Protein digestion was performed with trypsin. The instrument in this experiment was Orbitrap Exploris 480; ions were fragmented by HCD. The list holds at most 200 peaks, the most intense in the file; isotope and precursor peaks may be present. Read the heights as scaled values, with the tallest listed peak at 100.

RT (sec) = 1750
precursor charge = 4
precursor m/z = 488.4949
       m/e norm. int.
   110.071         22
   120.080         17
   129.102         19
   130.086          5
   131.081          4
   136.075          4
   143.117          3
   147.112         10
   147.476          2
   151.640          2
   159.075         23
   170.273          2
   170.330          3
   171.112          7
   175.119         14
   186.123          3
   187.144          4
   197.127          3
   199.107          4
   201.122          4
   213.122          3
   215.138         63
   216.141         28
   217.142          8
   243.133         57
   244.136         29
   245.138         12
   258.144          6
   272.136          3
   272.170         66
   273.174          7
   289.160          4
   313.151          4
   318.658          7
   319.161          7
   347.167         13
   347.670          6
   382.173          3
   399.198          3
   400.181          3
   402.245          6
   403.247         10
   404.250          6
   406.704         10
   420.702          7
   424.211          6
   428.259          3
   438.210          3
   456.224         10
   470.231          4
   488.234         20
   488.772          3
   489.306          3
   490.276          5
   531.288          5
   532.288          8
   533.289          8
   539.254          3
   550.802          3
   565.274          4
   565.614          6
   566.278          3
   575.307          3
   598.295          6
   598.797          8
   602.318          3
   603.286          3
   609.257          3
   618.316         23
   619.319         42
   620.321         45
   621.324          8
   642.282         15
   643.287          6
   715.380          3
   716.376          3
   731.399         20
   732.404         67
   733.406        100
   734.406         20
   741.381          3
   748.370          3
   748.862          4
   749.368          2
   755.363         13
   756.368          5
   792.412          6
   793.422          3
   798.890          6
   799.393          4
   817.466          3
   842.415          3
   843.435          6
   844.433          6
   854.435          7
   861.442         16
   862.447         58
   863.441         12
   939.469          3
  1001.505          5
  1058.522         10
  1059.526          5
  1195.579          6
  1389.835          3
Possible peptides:
1) TGVPTNSVHGFVIGEHGDK (99%)
PTMs: none | Theoretical neutral mass: 1949.9595 Da | Precursor mass error: -4.6 ppm | Bond coverage: 12 of 18 | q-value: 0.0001 | Stretches of unproven order: T1-G2, T5-V8, G14-E15, G17-D18
Peak labels: 110.071 Imm-H, 120.080 Imm-F, 129.102 y_1-H2O, 130.086 y_1-NH3, 131.081 a_2, 147.112 y_1, 159.075 b_2, 258.144 b_3, 319.161 y_3, 399.198 y_11³⁺, 424.211 y_16⁴⁺, 438.210 y_4-H2O, 456.224 y_4, 565.274 y_16³⁺, 565.614 y_16³⁺+i, 598.295 y_11²⁺, 598.797 b_12²⁺, 642.282 y_6, 643.287 y_6+i, 748.370 b_15²⁺, 755.363 y_7, 756.368 y_7+i, 798.890 y_15²⁺, 799.393 y_15²⁺+i, 854.435 y_8, 1001.505 y_9, 1058.522 y_10, 1059.526 y_10+i, 1195.579 y_11
Probably mixed in: LQISELSGK (2+, m/z 487.78): 404.250 y_4, 533.289 y_5, 620.321 y_6, 733.406 y_7